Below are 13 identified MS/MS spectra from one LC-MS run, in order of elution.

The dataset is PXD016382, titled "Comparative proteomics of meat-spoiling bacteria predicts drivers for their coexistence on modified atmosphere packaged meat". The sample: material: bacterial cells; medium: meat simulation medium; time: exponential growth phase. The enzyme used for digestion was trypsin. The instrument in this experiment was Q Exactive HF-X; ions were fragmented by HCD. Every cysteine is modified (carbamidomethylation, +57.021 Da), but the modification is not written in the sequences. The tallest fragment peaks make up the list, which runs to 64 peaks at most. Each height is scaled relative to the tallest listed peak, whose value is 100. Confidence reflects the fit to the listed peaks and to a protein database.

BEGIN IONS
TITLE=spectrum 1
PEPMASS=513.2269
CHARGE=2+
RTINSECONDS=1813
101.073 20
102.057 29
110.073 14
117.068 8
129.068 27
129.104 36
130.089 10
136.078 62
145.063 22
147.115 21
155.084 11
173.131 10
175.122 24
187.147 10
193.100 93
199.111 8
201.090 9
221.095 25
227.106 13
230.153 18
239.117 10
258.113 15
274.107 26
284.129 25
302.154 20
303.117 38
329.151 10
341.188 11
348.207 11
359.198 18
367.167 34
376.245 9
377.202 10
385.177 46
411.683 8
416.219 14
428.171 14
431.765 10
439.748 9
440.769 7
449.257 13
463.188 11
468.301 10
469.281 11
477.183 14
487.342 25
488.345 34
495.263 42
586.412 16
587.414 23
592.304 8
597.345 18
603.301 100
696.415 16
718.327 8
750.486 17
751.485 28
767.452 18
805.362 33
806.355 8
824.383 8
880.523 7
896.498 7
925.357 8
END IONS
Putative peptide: GYSDPEMAR
ID confidence: firm, 99%
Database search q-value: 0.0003; Measured neutral mass: 1024.439 Da
Assignments:
| m/z | ion |
|---|---|
| 102.057 | imm E |
| 136.078 | imm Y |
| 175.122 | y1 |
| 193.100 | a2 |
| 221.095 | b2 |
| 302.154 | y5(2+) |
| 377.202 | y3 |
| 463.188 | internal-YSDP |
| 603.301 | y5 |
| 718.327 | y6 |
| 805.362 | y7 |

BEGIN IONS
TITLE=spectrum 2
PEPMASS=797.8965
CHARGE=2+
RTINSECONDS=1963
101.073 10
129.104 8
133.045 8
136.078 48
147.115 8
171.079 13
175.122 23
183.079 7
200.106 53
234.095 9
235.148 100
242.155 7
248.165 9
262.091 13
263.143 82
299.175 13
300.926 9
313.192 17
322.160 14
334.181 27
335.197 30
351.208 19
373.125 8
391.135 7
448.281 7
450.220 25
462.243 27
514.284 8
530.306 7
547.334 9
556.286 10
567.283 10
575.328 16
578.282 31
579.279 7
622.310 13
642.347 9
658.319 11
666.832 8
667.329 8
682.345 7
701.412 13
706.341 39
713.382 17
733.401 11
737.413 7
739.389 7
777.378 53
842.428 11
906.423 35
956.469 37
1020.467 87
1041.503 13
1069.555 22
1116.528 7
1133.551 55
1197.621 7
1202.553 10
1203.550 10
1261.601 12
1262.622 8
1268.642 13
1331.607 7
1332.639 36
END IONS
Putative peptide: YVAQLNEAQQQM[+15.9949]R
ID confidence: firm, 99%
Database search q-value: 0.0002; Measured neutral mass: 1593.778 Da
Assignments:
| m/z | ion |
|---|---|
| 101.073 | imm Q |
| 136.078 | imm Y |
| 175.122 | y1 |
| 200.106 | internal-AQ |
| 235.148 | a2 |
| 242.155 | internal-QL |
| 263.143 | b2 |
| 299.175 | internal-VAQ |
| 313.192 | internal-AQL |
| 322.160 | y2 |
| 334.181 | b3 |
| 450.220 | y3 |
| 462.243 | b4 |
| 514.284 | y4-64 |
| 547.334 | a5 |
| 567.283 | y9(2+) |
| 575.328 | b5 |
| 578.282 | y4 |
| 622.310 | y10-18(2+) |
| 658.319 | y11-17(2+) |
| 666.832 | y11(2+) |
| 667.329 | y11(2+) M+1 |
| 706.341 | y5 |
| 713.382 | y6-64 |
| 777.378 | y6 |
| 842.428 | y7-64 |
| 906.423 | y7 |
| 956.469 | y8-64 |
| 1020.467 | y8 |
| 1069.555 | y9-64 |
| 1116.528 | y9-17 |
| 1133.551 | y9 |
| 1197.621 | y10-64 |

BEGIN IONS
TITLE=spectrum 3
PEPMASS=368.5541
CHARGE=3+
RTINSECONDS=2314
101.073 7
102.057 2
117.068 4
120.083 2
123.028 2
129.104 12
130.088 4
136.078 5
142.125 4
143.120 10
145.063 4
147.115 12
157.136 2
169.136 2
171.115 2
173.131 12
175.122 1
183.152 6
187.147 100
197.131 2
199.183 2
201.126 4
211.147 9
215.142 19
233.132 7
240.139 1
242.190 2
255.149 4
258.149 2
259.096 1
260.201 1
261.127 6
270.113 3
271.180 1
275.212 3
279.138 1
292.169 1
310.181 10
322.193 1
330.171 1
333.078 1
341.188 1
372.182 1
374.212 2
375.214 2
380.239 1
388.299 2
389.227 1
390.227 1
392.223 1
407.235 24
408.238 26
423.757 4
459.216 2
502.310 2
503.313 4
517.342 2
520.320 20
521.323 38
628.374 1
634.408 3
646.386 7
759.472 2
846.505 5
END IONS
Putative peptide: SGLSLEEIKK
ID confidence: good, 90%
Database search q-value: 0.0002; Measured neutral mass: 1102.640 Da
Assignments:
| m/z | ion |
|---|---|
| 102.057 | imm E |
| 117.068 | a2 |
| 129.104 | y1-18 |
| 130.088 | y1-17 |
| 145.063 | b2 |
| 147.115 | y1 |
| 240.139 | b3-18 |
| 258.149 | b3 |
| 275.212 | y2 |
| 380.239 | y6(2+) |
| 388.299 | y3 |
| 423.757 | y7(2+) |
| 517.342 | y4 |
| 628.374 | y5-18 |
| 646.386 | y5 |
| 759.472 | y6 |
| 846.505 | y7 |

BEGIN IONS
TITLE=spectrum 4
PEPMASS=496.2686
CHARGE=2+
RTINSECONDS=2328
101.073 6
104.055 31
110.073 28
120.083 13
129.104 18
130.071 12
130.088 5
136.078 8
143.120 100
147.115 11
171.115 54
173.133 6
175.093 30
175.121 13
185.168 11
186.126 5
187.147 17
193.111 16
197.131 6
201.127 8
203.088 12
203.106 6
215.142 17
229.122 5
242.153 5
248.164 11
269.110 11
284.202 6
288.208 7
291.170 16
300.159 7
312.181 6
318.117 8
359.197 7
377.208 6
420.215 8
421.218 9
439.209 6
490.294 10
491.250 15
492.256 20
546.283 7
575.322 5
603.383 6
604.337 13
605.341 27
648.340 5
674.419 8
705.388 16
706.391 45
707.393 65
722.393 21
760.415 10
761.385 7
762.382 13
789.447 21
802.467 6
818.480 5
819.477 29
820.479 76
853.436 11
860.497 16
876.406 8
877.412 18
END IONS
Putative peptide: MADAIIETK
ID confidence: firm, 99%
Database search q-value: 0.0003; Measured neutral mass: 990.523 Da
Assignments:
| m/z | ion |
|---|---|
| 104.055 | imm M |
| 129.104 | y1-18 |
| 130.088 | y1-17 |
| 147.115 | y1 |
| 175.093 | a2 |
| 203.088 | b2 |
| 248.164 | y2 |
| 318.117 | b3 |
| 359.197 | y3-18 |
| 377.208 | y3 |
| 490.294 | y4 |
| 603.383 | y5 |
| 674.419 | y6 |
| 789.447 | y7 |
Likely interfering peptide: AVITLAEGSK (2+), giving b2 171.115, b3 284.202, y3 291.170, y4 420.215, y5 491.250, y6 604.337, y7 705.388

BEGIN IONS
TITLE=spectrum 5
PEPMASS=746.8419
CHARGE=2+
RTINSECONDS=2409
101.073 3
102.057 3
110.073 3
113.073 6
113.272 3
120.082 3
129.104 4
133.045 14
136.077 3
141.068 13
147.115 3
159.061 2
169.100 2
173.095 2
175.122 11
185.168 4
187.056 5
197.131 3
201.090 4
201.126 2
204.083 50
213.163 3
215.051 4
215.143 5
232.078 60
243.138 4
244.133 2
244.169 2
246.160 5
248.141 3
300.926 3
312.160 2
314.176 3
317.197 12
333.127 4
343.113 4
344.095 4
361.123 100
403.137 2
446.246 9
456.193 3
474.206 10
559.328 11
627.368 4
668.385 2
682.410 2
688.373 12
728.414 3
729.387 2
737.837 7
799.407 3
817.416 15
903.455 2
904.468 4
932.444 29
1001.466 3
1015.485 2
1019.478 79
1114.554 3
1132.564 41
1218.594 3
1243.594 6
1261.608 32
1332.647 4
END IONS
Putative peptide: CAELSDEELEAAR
ID confidence: firm, 99%
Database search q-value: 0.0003; Measured neutral mass: 1491.669 Da
Assignments:
| m/z | ion |
|---|---|
| 102.057 | imm E |
| 133.045 | a1 |
| 173.095 | internal-AE-28 |
| 175.122 | y1 |
| 201.090 | internal-AE |
| 201.126 | internal-LS |
| 204.083 | a2 |
| 215.143 | internal-EL-28 |
| 232.078 | b2 |
| 243.138 | internal-EL |
| 246.160 | y2 |
| 314.176 | internal-AEL |
| 317.197 | y3 |
| 333.127 | a3 |
| 343.113 | b3-18 |
| 361.123 | b3 |
| 446.246 | y4 |
| 456.193 | b4-18 |
| 474.206 | b4 |
| 559.328 | y5 |
| 688.373 | y6 |
| 737.837 | p-18(2+) |
| 799.407 | y7-18 |
| 817.416 | y7 |
| 932.444 | y8 |
| 1001.466 | y9-18 |
| 1019.478 | y9 |
| 1114.554 | y10-18 |
| 1132.564 | y10 |
| 1243.594 | y11-18 |
| 1261.608 | y11 |
| 1332.647 | y12 |

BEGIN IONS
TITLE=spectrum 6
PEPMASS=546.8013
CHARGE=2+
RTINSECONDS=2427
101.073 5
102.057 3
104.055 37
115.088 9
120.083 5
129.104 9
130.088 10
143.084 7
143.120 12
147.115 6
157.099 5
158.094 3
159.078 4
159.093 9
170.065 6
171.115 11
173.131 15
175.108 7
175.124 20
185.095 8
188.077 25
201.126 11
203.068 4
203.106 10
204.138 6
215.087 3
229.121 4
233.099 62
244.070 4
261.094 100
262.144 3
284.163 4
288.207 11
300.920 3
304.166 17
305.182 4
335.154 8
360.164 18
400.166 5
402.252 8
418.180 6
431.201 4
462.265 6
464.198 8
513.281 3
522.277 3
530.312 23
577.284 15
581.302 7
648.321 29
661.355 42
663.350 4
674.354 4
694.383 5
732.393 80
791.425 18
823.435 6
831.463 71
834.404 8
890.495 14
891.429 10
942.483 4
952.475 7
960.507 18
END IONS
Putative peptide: TTVSELSLDK
ID confidence: good, 90%
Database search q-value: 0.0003; Measured neutral mass: 1091.588 Da
Assignments:
| m/z | ion |
|---|---|
| 102.057 | imm E |
| 129.104 | y1-18 |
| 130.088 | y1-17 |
| 147.115 | y1 |
| 175.108 | a2 |
| 185.095 | b2-18 |
| 203.106 | b2 |
| 262.144 | y2 |
| 284.163 | b3-18 |
| 462.265 | y4 |
| 791.425 | y7 |
| 831.463 | b8 |
| 890.495 | y8 |
Likely interfering peptide: MEVAMQNIR (2+), giving y1 175.124, b2 261.094, y2 288.207, b3 360.164, y3 402.252, b4 431.201, y4 530.312, y5 661.355, y6 732.393, y8 960.507

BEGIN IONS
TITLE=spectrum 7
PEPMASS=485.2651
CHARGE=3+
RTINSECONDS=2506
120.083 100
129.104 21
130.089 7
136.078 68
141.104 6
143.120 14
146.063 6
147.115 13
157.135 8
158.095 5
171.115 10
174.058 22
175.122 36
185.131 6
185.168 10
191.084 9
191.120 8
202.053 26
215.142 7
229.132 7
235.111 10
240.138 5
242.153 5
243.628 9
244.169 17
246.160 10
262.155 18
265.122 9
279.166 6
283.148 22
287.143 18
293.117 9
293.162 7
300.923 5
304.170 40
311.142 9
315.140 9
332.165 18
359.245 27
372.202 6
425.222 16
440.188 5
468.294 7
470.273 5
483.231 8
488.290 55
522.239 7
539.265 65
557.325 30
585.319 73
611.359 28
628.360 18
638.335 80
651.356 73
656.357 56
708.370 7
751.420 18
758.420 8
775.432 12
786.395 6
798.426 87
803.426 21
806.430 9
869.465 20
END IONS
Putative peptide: RQSNVAFYEIAR
ID confidence: firm, 99%
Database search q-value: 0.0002; Measured neutral mass: 1452.773 Da
Assignments:
| m/z | ion |
|---|---|
| 120.083 | imm F |
| 136.078 | imm Y |
| 143.120 | internal-VA-28 |
| 157.135 | internal-IA-28 |
| 158.095 | y1-17 |
| 171.115 | internal-VA |
| 175.122 | y1 |
| 185.131 | internal-IA |
| 229.132 | y2-17 |
| 243.628 | b4(2+) |
| 246.160 | y2 |
| 265.122 | internal-YE-28 |
| 283.148 | internal-FY-28 |
| 293.117 | internal-YE |
| 293.162 | b5(2+) |
| 311.142 | internal-FY |
| 359.245 | y3 |
| 372.202 | b3 |
| 440.188 | internal-FYE |
| 488.290 | y4 |
| 539.265 | b9-18(2+) |
| 557.325 | a5 |
| 585.319 | b5 |
| 628.360 | a6 |
| 651.356 | y5 |
| 656.357 | b6 |
| 775.432 | a7 |
| 786.395 | b7-17 |
| 798.426 | y6 |
| 803.426 | b7 |
| 869.465 | y7 |

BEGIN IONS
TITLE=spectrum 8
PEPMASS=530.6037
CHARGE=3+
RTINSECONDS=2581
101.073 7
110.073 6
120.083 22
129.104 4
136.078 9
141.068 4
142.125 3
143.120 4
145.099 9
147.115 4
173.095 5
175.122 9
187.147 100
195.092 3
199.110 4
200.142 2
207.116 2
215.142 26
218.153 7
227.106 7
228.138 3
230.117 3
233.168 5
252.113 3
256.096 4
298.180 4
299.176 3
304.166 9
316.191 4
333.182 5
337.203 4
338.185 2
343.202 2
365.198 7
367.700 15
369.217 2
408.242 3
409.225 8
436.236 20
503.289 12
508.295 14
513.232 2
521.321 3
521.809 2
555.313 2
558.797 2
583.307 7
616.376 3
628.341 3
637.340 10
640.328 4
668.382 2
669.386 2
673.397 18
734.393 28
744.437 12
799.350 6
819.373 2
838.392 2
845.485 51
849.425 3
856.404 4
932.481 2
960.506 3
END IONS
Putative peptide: HGGIAFGTDPEVAYR
ID confidence: firm, 99%
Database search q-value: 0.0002; Measured neutral mass: 1588.789 Da
Assignments:
| m/z | ion |
|---|---|
| 110.073 | imm H |
| 120.083 | imm F |
| 136.078 | imm Y |
| 175.122 | y1 |
| 195.092 | b2 |
| 228.138 | internal-GGI |
| 252.113 | b3 |
| 299.176 | internal-GGIA |
| 337.203 | a4 |
| 338.185 | y2 |
| 365.198 | b4 |
| 367.700 | y6(2+) |
| 408.242 | a5 |
| 409.225 | y3 |
| 436.236 | b5 |
| 508.295 | y4 |
| 555.313 | a6 |
| 583.307 | b6 |
| 637.340 | y5 |
| 640.328 | b7 |
| 734.393 | y6 |
| 838.392 | b9-18 |
| 849.425 | y7 |
| 856.404 | b9 |
Likely interfering peptide: TITAGIGLDAK (2+), giving y1 147.115, b2 215.142, y2 218.153, b3 316.191, y3 333.182, y5 503.289, y6 616.376, y7 673.397, y8 744.437, y9 845.485

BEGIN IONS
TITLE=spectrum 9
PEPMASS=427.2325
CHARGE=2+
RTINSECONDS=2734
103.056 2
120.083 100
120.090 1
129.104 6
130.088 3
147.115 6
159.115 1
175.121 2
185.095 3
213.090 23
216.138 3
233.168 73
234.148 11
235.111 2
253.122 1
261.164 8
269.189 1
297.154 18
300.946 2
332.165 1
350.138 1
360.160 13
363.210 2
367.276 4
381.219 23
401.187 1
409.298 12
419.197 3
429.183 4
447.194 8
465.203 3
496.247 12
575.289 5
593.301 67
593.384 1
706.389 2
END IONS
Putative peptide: FLPDFSK
ID confidence: firm, 99%
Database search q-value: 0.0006; Measured neutral mass: 852.450 Da
Assignments:
| m/z | ion |
|---|---|
| 120.083 | imm F |
| 129.104 | y1-18 |
| 130.088 | y1-17 |
| 147.115 | y1 |
| 185.095 | internal-PD-28 |
| 213.090 | internal-PD |
| 216.138 | y2-18 |
| 233.168 | a2 |
| 234.148 | y2 |
| 235.111 | internal-FS |
| 261.164 | b2 |
| 297.154 | y5(2+) |
| 350.138 | internal-DFS |
| 360.160 | internal-PDF |
| 363.210 | y3-18 |
| 381.219 | y3 |
| 447.194 | internal-PDFS |
| 496.247 | y4 |
| 575.289 | y5-18 |
| 593.301 | y5 |
| 706.389 | y6 |

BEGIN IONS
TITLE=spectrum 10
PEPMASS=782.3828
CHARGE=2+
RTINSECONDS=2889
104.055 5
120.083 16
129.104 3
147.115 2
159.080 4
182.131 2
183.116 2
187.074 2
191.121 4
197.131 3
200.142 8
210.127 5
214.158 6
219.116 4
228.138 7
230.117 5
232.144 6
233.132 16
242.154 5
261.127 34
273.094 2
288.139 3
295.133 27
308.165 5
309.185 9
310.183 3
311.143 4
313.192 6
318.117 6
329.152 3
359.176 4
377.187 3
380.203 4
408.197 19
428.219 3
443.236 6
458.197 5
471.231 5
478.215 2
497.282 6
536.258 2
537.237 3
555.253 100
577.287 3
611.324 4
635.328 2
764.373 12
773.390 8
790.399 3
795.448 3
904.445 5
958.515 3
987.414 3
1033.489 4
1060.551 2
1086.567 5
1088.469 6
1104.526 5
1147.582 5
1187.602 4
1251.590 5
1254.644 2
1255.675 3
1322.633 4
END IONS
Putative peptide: DAMVSGSYLSYATAK
ID confidence: good, 90%
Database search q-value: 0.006; Measured neutral mass: 1562.751 Da
Assignments:
| m/z | ion |
|---|---|
| 104.055 | imm M |
| 129.104 | y1-18 |
| 147.115 | y1 |
| 159.080 | a2 |
| 187.074 | b2 |
| 200.142 | y2-18 |
| 318.117 | b3 |
| 1060.551 | y10 |
| 1147.582 | y11 |
Likely interfering peptide: QLAFAENGGVVMDGR (2+), giving y2 232.144, b2 242.154, b3 313.192, y4 478.215, y5 577.287, y8 790.399, y9 904.445, y10 1033.489, y11 1104.526, y12 1251.590, y13 1322.633

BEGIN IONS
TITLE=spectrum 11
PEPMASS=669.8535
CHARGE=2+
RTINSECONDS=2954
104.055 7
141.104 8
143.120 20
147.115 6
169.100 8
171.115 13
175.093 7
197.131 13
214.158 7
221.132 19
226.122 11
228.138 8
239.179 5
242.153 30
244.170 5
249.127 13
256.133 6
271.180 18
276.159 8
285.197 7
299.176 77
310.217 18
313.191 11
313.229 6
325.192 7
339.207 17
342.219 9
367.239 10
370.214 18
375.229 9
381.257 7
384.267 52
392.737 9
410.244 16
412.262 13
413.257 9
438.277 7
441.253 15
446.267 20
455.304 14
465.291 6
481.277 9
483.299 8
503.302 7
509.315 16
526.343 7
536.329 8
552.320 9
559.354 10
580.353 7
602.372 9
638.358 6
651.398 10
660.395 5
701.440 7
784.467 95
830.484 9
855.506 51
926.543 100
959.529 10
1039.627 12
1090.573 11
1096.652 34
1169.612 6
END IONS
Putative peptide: TFMEEVVVQTR
ID confidence: good, 90%
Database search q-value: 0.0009; Measured neutral mass: 1337.692 Da
Assignments:
| m/z | ion |
|---|---|
| 104.055 | imm M |
| 221.132 | a2 |
| 249.127 | b2 |
| 342.219 | y6-18(2+) |
| 503.302 | y4 |
| 602.372 | y5 |
| 701.440 | y6 |
| 830.484 | y7 |
| 959.529 | y8 |
| 1090.573 | y9 |
Likely interfering peptide: AGIGIAAPQIAVEK (2+), giving y1 147.115, b3 242.153, y2 276.159, b4 299.176, y3 375.229, b5 412.262, y4 446.267, b6 483.299, y5 559.354, y7 784.467, y8 855.506, y9 926.543, y10 1039.627, y11 1096.652

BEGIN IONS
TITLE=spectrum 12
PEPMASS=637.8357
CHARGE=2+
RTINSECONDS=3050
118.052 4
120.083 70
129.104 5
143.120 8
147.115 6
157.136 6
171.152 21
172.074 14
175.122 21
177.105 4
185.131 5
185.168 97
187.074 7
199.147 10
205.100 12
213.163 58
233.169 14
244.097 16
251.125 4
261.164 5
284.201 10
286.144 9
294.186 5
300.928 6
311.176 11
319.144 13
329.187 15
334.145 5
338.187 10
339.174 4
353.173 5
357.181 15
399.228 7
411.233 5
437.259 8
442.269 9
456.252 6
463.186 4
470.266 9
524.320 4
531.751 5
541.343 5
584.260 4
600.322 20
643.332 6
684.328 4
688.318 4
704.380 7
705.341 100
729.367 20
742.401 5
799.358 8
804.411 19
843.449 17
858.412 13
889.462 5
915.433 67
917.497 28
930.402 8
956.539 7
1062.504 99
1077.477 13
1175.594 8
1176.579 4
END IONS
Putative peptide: VLFGEEYVYR
ID confidence: firm, 99%
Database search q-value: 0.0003; Measured neutral mass: 1273.657 Da
Assignments:
| m/z | ion |
|---|---|
| 120.083 | imm F |
| 175.122 | y1 |
| 177.105 | internal-FG-28 |
| 185.168 | a2 |
| 187.074 | internal-GE |
| 205.100 | internal-FG |
| 213.163 | b2 |
| 233.169 | internal-LF-28 |
| 261.164 | internal-LF |
| 334.145 | internal-FGE |
| 338.187 | y2 |
| 437.259 | y3 |
| 463.186 | internal-FGEE |
| 531.751 | y8(2+) |
| 600.322 | y4 |
| 729.367 | y5 |
| 858.412 | y6 |
| 915.433 | y7 |
| 1062.504 | y8 |
| 1175.594 | y9 |
Likely interfering peptide: VVFMDSSTDFK (2+), giving y1 147.115, b2 199.147, y2 294.186, y6 684.328, y7 799.358, y8 930.402, y9 1077.477

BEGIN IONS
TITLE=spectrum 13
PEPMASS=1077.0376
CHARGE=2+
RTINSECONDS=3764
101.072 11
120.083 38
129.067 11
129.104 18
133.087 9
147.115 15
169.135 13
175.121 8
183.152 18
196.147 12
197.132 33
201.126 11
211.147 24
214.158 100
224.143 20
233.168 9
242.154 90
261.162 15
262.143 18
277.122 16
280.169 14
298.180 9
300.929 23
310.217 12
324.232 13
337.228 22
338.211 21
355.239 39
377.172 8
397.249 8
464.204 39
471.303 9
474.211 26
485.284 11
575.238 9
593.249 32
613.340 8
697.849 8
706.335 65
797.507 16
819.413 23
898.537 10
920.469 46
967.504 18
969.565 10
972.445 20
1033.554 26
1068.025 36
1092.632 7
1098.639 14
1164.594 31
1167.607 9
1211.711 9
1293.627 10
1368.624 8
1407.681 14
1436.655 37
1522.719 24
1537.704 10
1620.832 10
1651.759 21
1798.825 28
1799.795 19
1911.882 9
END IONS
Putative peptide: QIIFEDNEMLTILESDDK
ID confidence: firm, 99%
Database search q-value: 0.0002; Measured neutral mass: 2152.061 Da
Assignments:
| m/z | ion |
|---|---|
| 101.072 | a1 |
| 120.083 | imm F |
| 129.104 | y1-18 |
| 147.115 | y1 |
| 214.158 | a2 |
| 224.143 | b2-18 |
| 233.168 | internal-IF-28 |
| 242.154 | b2 |
| 261.162 | internal-IF |
| 262.143 | y2 |
| 277.122 | internal-FE |
| 337.228 | b3-18 |
| 338.211 | b3-17 |
| 355.239 | b3 |
| 377.172 | y3 |
| 464.204 | y4 |
| 485.284 | b4-17 |
| 575.238 | y5-18 |
| 593.249 | y5 |
| 613.340 | b5-18 |
| 706.335 | y6 |
| 819.413 | y7 |
| 920.469 | y8 |
| 972.445 | b8-17 |
| 1033.554 | y9 |
| 1068.025 | p-18(2+) |
| 1164.594 | y10 |
| 1407.681 | y12 |
| 1522.719 | y13 |
| 1651.759 | y14 |
| 1798.825 | y15 |